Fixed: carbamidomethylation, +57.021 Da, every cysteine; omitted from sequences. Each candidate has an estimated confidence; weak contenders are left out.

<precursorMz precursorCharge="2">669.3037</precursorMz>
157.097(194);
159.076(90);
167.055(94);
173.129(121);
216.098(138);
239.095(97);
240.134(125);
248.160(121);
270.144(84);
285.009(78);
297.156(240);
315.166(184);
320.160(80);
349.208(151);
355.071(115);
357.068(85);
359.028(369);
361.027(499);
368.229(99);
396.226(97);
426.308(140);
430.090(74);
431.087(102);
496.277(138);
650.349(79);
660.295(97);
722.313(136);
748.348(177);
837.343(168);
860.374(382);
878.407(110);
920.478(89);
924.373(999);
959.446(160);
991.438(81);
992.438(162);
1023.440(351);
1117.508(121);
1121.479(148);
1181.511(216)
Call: GVGTVSDNNM(+15.99)EAK
P(correct): 0.90
Mods: oxidation on M10
Molecular formula: C52H88N16O23S
Calculated mass: 1336.5929 Da
Precursor mass error: -0.0 ppm
Matched intensity: 48%
Backbone bonds with an ion: 5 of 12
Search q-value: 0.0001
Fragment annotation: 157.097 -> b2+ | 297.156 -> b4-H2O+ | 315.166 -> b4+ | 396.226 -> b5-H2O+ | 660.295 -> p-H2O++ | 722.313 -> y6+ | 837.343 -> y7+ | 860.374 -> y8-CH4SO+ | 924.373 -> y8+ | 959.446 -> y9-CH4SO+ | 1023.440 -> y9+ | 1117.508 -> y11-CH4SO+ | 1181.511 -> y11+

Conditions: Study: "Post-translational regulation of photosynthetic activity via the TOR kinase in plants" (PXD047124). Sample organism: Nicotiana benthamiana. The study asks how TOR kinase regulates the chloroplast ppGpp synthase RSH3. Proteomic runs in Nicotiana benthamiana leaves test proximity labelling of proteins by TurboID-LST8 against a TurboID-YFP control (with or without co-expressed RSH3-GFP, 30 min or 2 h biotin). They also map phosphosites on immunoprecipitated RSH3 N-terminal region-GFP after TOR inhibition with AZD-8055 or a mock control. Digestion was done with trypsin. Measured on Q Exactive (HCD).